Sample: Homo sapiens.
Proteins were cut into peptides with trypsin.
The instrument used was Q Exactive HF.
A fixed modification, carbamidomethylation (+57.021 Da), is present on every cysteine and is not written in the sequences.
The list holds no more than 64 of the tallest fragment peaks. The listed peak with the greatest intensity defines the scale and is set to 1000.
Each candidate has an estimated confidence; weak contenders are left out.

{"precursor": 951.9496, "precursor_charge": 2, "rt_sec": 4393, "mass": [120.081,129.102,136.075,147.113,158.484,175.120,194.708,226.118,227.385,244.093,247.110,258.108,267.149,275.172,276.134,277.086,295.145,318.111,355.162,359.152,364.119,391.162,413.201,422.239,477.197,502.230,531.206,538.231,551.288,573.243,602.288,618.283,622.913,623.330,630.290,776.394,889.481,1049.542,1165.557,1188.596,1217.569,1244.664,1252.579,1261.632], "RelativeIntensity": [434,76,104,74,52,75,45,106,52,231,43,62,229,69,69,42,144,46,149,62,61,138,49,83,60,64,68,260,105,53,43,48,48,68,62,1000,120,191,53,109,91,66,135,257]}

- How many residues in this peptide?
  Number of residues: 15.

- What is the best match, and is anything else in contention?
  1) FFQDISM[Oxidation]EIPQEFQK (confidence 99%)

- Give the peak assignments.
  120.081 imm(F), 129.102 y1-H2O, 147.113 y1, 226.118 internal PQ, 244.093 internal QD, 258.108 internal QE, 267.149 a2, 275.172 y2, 276.134 internal FQ, 277.086 internal M[Oxidation]E, 295.145 b2, 355.162 internal PQE, 364.119 internal SM[Oxidation]E, 391.162 internal FQD, 422.239 y3, 502.230 internal PQEF, 538.231 b4, 551.288 y4, 618.283 y10-NH3²⁺, 630.290 internal PQEFQ, 776.394 y6, 889.481 y7, 1165.557 y9, 1188.596 y10-CH4SO, 1252.579 y10

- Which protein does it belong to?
  Secretory carrier-associated membrane protein 3 (SCAMP3, O14828), residues 148 to 162.

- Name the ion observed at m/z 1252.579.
  The signal at m/z 1252.579 corresponds to y10, namely the last 10 residues (SMEIPQEFQK), charge 1+.

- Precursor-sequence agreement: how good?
  Using the theoretical m/z of 951.9508, one obtains an error of -1.2 ppm.

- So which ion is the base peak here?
  m/z 776.394: y6, the last 6 residues (PQEFQK), charge 1+.